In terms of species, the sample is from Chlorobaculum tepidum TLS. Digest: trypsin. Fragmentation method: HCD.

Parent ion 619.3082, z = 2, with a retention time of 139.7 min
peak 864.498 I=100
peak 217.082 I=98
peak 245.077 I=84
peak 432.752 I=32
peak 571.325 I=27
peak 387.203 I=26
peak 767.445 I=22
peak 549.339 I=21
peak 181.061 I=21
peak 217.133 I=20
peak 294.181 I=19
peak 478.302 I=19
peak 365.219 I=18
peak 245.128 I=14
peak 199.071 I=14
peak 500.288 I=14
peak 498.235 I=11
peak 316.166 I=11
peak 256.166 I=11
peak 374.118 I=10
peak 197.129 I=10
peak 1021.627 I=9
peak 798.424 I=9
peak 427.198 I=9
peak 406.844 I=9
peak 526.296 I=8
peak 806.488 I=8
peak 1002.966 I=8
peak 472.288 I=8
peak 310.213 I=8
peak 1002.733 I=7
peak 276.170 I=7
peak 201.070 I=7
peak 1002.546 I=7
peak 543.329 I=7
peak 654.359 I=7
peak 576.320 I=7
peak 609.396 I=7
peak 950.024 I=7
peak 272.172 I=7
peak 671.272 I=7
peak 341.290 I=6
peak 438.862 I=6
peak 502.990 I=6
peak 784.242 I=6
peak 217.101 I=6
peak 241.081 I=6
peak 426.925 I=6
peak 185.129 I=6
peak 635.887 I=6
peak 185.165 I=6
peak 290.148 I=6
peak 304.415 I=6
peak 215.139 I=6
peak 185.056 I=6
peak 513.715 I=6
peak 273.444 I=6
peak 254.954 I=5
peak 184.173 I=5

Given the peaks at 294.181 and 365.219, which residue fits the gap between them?
A gap of 71.038 fits alanine (A), residue mass 71.037.

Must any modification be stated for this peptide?
No modifications to list.

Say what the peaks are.
294.181: y2
365.219: y3
478.302: y4
549.339: y5
767.445: y7
864.498: y8
432.752: y8(2+)
245.077: b2
374.118: b3
276.170: y2-H2O
671.272: b6-H2O
217.082: a2
185.129: internal-AL
217.133: internal-PF-CO
245.128: internal-PF
256.166: internal-AAL
290.148: internal-FAA
316.166: internal-PFA
387.203: internal-PFAA
500.288: internal-PFAAL
571.325: internal-PFAALA

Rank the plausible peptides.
{"DEEPFAALAFK": "99%"}

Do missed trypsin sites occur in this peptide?
Zero missed sites.

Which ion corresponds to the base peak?
You are looking at y8 at m/z 864.498, which corresponds to the last 8 residues (PFAALAFK), charge 1+.

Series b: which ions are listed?
b2 and b3.

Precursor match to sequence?
Theory gives m/z 619.3086; the error is then -0.7 ppm.